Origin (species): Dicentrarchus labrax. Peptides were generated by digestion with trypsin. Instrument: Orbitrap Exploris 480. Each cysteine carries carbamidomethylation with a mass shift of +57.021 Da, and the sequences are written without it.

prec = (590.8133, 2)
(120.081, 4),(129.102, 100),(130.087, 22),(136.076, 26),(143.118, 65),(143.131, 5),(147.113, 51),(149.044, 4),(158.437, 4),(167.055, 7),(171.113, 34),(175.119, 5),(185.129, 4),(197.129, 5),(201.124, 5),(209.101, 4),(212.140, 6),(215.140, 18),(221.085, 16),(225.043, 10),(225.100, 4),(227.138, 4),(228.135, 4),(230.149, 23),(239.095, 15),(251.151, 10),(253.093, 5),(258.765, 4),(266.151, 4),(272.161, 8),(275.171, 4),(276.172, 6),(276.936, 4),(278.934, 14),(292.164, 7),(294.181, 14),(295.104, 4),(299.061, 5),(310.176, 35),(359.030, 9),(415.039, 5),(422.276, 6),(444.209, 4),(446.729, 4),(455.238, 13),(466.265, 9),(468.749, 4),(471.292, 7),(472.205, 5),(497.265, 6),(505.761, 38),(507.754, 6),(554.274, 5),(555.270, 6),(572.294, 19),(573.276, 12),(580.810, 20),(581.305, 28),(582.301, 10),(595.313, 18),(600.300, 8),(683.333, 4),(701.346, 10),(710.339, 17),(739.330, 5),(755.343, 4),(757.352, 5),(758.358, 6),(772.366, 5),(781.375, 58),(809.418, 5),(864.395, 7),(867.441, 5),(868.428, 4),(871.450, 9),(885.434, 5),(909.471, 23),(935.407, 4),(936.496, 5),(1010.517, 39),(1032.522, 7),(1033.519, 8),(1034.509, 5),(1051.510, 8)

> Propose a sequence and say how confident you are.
{"AVTKADEGVYK": "99%"}

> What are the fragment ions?
y1 at 147.11, y2 at 310.18, y4 at 466.27, y5 at 595.31, y6 at 710.34, y7 at 781.38, y8 at 909.47, y8^2 at 455.24, y9 at 1010.52, y9^2 at 505.76, b2 at 171.11, b3 at 272.16, b5 at 471.29, b9 at 871.45, b10 at 1034.51, y1-H2O at 129.10, y1-NH3 at 130.09, y2-H2O at 292.16, y8-NH3^2 at 446.73, a2 at 143.12, prec-NH3^2 at 582.30, internal VT at 201.12, internal TK-H2O at 212.14, internal TK at 230.15, internal KADE at 444.21, Imm-Y at 136.08

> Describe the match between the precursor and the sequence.
The calculated m/z equals 590.8141; accordingly, the error equals -1.3 ppm.

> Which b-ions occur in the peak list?
b2, b3, b5, b9 and b10.